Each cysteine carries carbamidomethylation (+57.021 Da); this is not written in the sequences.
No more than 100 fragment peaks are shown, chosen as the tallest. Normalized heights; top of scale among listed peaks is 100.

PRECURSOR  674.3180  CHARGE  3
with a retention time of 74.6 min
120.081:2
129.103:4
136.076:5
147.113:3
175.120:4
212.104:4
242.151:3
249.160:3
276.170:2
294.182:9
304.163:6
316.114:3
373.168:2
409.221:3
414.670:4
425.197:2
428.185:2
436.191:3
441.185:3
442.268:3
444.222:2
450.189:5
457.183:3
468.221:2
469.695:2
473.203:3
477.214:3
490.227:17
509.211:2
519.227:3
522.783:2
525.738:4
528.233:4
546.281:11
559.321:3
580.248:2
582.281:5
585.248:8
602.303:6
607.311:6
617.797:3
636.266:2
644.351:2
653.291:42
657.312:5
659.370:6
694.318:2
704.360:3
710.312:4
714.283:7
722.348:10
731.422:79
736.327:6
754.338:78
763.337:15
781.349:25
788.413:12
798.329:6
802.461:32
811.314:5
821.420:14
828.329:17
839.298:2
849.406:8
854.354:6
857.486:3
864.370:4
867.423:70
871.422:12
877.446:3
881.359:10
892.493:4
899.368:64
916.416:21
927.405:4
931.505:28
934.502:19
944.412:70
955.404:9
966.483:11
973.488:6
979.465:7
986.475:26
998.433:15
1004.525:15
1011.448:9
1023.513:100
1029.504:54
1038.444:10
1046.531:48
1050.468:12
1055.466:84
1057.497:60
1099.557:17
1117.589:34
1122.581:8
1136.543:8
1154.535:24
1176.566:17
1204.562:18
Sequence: TSMHQENAVGVLTYGEER
Match probability: 99%
Other candidates: -
PTMs: none; Elemental formula: C84H133N25O31S; Mass error: +0.1 ppm; Share of listed intensity explained: 43%; Protein match: 26S proteasome non-ATPase regulatory subunit 4,putative (BN1205_064440, B9PM09); Location: 41-58; Residues whose order the peaks leave open: T1-H4, G15-E16
Interpreted peaks:
y9	1023.513
b10	1055.466
y6	754.338
y7	867.423
b8	899.368
y5	653.291
b11	1154.535
b7	828.329
y4	490.227
b9	998.433
y8	966.483
b8-H2O	881.359
b5	585.248
y10	1122.581
y7-H2O	849.406
b6	714.283
y2	304.163
y6-H2O	736.327
b8++	450.189
immonium Y	136.076
b7-NH3	811.314
b10++	528.233
b7++	414.670
y1	175.120
b8-H2O++	441.185
b4	457.183
internal GEE	316.114
y4-NH3	473.203
b10-H2O++	519.227
y5-NH3	636.266
internal HQEN	509.211
Probable co-eluting peptide: ASAADEAPAFQIR, 2+, precursor 673.84. Ions: y6 731.422, y7 802.461, y8 931.505, y9 1046.531

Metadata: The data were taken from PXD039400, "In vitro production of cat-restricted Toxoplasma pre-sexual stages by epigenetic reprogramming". Species in the dataset: Homo sapiens and Toxoplasma gondii RH. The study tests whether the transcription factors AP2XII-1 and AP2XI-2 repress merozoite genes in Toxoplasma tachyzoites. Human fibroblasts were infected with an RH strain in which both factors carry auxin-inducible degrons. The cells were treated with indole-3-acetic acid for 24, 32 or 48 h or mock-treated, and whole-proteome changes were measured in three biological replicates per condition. Sample conditions: strain: RH AP2XII-1 mAID / AP2XI-2 mAID; material: infected human foreskin fibroblast cells; genotype: AP2XII-1 and AP2XI-2 conditional double knockdown (auxin-inducible degron); treatment: indole-3-acetic acid (AP2 depletion); time: 48 h; medium: DMEM with 10% fetal bovine serum. Proteolytic enzyme: trypsin. What were the spectra measured on? Q Exactive HF.